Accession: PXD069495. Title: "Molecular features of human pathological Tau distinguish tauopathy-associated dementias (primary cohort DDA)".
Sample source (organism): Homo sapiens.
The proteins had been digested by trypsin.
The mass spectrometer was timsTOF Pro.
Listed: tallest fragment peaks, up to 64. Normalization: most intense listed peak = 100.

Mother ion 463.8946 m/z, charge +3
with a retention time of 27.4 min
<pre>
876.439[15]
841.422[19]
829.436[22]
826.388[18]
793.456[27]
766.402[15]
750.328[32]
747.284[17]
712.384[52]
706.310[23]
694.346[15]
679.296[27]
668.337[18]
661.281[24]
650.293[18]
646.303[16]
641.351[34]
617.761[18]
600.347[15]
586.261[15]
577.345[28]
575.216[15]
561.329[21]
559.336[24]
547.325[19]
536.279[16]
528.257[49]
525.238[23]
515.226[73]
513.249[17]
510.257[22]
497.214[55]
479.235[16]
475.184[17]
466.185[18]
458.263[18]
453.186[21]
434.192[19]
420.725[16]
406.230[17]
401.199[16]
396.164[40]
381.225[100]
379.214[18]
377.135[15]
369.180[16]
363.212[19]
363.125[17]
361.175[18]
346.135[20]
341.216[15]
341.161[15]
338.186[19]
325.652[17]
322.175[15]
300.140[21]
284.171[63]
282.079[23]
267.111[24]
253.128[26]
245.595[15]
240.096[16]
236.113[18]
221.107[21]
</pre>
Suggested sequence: HEFTYALM[+15.9949]PHK
Confidence: 0.99
Elemental formula: C64H92N16O17S; Error: +5.2 ppm; Share of listed intensity explained: 35%; Cleavages seen: 7 of 10; Protein match: Alpha-mannosidase 2C1 (MAN2C1, Q9NTJ4); Location: 902-912; Species: Homo sapiens
Ion assignments: b2 (267.111); y2 (284.171); y3-H2O (363.212); y3 (381.225); b3-H2O (396.164); b4-H2O (497.214); b4 (515.226); y4 (528.257); y5-CH4SO (577.345); y5 (641.351); y6 (712.384)